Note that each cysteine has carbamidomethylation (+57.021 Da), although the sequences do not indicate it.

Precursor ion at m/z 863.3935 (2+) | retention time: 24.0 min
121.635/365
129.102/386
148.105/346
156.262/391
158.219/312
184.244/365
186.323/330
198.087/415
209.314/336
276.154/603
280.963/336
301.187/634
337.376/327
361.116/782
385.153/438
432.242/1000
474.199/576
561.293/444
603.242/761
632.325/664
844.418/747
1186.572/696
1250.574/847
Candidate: GTGLM[Oxidation]SGNNM[Oxidation]VAEGVEK
Conf.: probable, 90%
Next best: n/a
Mods: oxidation on M5 and oxidation on M10 | Calculated monoisotopic mass: 1724.7709 Da | Precursor error: +0.9 ppm | Explained intensity: 42% | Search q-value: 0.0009 | Source protein: Fatty acid synthase subunit alpha (ASPBRDRAFT_205359, A0A1L9UUG5) | Location: 849-865 | Taxon: Aspergillus brasiliensis | Precursor neutral mass: 1724.772 Da | Order not shown by the fragments: G1-M5, S6-V11, G14-V15, E16-K17
Labelled peaks:
  129.10 y1-H2O
  198.09 b3-H2O
  276.15 y2
  432.24 y4
  561.29 y5
  632.33 y6
  1186.57 y12-CH4SO
  1250.57 y12

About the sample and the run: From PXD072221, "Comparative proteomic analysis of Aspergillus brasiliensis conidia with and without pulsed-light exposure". Source species: Aspergillus brasiliensis CBS 101740. Sample details: strain: CBS 101740; material: conidia; treatment: untreated control; dose: 0 J/cm2. Proteins were subjected to digestion with trypsin. Acquired on Q Exactive HF.